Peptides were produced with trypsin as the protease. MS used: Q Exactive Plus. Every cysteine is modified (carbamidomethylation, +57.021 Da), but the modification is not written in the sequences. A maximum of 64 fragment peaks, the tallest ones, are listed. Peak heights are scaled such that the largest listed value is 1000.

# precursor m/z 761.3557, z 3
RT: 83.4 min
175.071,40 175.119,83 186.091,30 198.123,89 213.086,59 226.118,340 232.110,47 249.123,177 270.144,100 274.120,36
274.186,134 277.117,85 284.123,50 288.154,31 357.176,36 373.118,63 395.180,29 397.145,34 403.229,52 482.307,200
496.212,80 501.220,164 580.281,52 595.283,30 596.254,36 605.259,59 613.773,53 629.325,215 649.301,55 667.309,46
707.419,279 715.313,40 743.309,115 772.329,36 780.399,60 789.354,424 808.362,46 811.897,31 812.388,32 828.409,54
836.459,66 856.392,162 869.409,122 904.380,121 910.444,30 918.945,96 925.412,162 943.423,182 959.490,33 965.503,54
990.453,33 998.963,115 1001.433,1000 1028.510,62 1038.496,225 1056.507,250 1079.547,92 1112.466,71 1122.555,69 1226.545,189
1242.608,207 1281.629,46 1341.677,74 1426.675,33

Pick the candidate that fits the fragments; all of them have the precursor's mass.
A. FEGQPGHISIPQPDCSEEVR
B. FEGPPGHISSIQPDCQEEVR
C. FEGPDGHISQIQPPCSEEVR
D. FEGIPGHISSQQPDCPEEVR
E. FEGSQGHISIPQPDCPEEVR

Option: E; peptide: FEGSQGHISIPQPDCPEEVR.

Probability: 0.99
Assignments: 175.119 = y1, 274.186 = y2, 403.229 = y3, 629.325 = y5, 789.354 = y6, 395.180 = y6++, 904.380 = y7, 1001.433 = y8, 501.220 = y8++, 1226.545 = y10, 613.773 = y10++, 277.117 = b2, 743.309 = b7, 856.392 = b8, 943.423 = b9, 1056.507 = b10, 1281.629 = b12, 772.329 = y6-NH3, 1112.466 = y9-NH3, 605.259 = y10-NH3++, 925.412 = b9-H2O, 1038.496 = b10-H2O, 249.123 = a2, 715.313 = a7, 1028.510 = a10, 198.123 = int. PQ-CO, 213.086 = int. PD, 226.118 = int. PQ, 373.118 = int. PDC